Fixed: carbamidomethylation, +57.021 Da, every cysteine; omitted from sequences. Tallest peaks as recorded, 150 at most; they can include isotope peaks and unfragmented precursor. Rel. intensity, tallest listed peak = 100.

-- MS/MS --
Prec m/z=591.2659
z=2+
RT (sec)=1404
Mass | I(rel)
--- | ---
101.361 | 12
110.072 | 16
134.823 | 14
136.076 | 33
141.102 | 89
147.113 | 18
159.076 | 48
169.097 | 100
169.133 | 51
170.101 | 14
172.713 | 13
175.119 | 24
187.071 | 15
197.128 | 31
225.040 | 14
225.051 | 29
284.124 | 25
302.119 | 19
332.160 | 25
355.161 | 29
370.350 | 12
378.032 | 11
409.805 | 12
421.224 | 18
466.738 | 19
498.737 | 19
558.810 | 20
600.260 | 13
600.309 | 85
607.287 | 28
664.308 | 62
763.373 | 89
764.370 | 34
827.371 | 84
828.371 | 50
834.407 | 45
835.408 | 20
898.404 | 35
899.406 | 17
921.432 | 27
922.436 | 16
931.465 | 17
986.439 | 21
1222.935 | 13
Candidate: DAPAYGADVM[Oxidation]R (99%)
PTMs: oxidation on M10; Monoisotopic mass: 1180.5183 Da; Precursor error: -0.9 ppm; Cleavages seen: 7 of 10; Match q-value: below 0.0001; Measured neutral mass: 1180.517 Da
Fragment annotation: 136.08 imm(Y), 159.08 a2+, 175.12 y1+, 187.07 b2+, 284.12 b3+, 332.16 internal PAY, 355.16 b4+, 421.22 y3+, 600.31 y6-CH4SO+, 607.29 y5+, 664.31 y6+, 763.37 y7-CH4SO+, 764.37 y7-CH4SO+ isotope, 827.37 y7+, 828.37 y7+ isotope, 834.41 y8-CH4SO+, 835.41 y8-CH4SO+ isotope, 898.40 y8+, 899.41 y8+ isotope, 931.47 y9-CH4SO+

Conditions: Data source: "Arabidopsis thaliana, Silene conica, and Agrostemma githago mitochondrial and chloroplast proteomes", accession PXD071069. Percoll-gradient chloroplasts from rosette leaves; lysis with PreOmics iST buffer, S-trap trypsin digestion; nanoLC (EASY-nLC 1200, Aurora 25 cm C18, 160 min gradient) on Q Exactive HF, positive ESI, data-dependent top-12 MS/MS; label-free quantification. Experimental condition: organism: Arabidopsis thaliana; strain: Col-0; material: purified chloroplasts from rosette leaves; time: about 9 weeks after sowing; medium: potting mix, short day (10 h light); extract: PreOmics iST lysis, S-trap tryptic digest. The digestion used trypsin. Spectra from Q Exactive HF, fragmentation method HCD.